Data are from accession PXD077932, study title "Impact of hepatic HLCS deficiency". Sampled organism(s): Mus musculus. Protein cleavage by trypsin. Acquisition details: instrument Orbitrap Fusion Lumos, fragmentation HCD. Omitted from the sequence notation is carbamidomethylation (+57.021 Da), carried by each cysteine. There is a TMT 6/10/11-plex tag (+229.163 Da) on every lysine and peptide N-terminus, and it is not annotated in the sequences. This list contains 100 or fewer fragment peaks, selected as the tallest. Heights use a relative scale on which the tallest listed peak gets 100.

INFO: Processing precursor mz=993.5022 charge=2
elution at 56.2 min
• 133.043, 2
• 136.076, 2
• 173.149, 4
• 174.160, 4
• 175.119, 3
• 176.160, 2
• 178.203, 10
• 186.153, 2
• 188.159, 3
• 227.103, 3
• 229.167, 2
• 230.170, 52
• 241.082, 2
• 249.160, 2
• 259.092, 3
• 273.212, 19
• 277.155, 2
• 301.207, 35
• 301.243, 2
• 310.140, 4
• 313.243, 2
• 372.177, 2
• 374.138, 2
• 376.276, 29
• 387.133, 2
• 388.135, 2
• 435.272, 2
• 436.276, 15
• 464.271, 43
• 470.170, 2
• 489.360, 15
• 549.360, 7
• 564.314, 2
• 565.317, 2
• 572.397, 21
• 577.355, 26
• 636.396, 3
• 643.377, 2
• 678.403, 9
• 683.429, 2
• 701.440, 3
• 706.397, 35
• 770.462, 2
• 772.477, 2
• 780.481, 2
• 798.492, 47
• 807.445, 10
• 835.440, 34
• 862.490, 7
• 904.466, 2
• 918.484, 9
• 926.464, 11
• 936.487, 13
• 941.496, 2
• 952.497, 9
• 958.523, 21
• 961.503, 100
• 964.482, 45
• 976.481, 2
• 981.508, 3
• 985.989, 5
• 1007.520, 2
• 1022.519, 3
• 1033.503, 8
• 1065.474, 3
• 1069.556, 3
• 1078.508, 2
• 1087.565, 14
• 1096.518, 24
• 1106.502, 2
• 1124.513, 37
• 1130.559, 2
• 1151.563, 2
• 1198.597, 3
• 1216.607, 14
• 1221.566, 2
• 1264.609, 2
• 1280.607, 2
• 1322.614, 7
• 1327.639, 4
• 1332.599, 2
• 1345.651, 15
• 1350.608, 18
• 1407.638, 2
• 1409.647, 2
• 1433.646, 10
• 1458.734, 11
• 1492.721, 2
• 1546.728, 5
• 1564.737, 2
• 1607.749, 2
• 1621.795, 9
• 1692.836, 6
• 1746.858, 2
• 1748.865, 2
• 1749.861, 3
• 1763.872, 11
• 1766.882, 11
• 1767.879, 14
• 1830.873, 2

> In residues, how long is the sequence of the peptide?
12 residues long.

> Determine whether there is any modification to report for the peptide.
Affirmative: oxidation on M10.

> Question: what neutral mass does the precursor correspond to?
It comes to 1984.990 Da, via (m/z − 1.00728) × 2.

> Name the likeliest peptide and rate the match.
AYLEEECPEM(+15.99)LK
Probability: 99%

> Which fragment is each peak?
y1 at 376.276, y2 at 489.360, y3 at 636.396, y5 at 862.490, y6 at 1022.519, y7 at 1151.563, y8 at 1280.607, y9 at 1409.647, b1 at 301.207, b2 at 464.271, b3 at 577.355, b4 at 706.397, b5 at 835.440, b6 at 964.482, b7 at 1124.513, b8 at 1221.566, b9 at 1350.608, y3-CH4SO at 572.397, y4-CH4SO at 701.440, y5-CH4SO at 798.492, y6-CH4SO at 958.523, y7-CH4SO at 1087.565, y8-CH4SO at 1216.607, y9-CH4SO at 1345.651, y10-CH4SO at 1458.734, y11-CH4SO at 1621.795, b7-H2O at 1106.502, b9-H2O at 1332.599, b10-CH4SO at 1433.646, b11-CH4SO at 1546.728, a1 at 273.212, a2 at 436.276, a3 at 549.360, a4 at 678.403, a5 at 807.445, a6 at 936.487, a7 at 1096.518, a9 at 1322.614, p-CH4SO++ at 961.503, internal-LEE at 372.177, internal-PEM(+15.99) at 374.138, internal-ECP at 387.133, internal-EEE at 388.135, immonium C(cam) at 133.043, immonium Y at 136.076, tag ion at 230.170

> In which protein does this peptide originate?
Zinc-alpha-2-glycoprotein (Azgp1, Q64726), residues 175 to 186.